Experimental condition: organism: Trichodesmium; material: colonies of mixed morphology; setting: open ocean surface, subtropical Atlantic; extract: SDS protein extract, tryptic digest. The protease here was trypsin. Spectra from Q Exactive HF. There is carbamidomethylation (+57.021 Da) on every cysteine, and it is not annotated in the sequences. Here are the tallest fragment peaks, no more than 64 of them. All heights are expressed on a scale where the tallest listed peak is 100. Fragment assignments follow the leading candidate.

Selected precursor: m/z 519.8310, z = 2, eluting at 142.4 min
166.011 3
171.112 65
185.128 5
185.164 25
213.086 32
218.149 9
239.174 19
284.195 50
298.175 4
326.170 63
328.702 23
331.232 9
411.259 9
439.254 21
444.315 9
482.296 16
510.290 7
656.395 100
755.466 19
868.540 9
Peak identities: nothing assigned
Leading candidate: no peptide assigned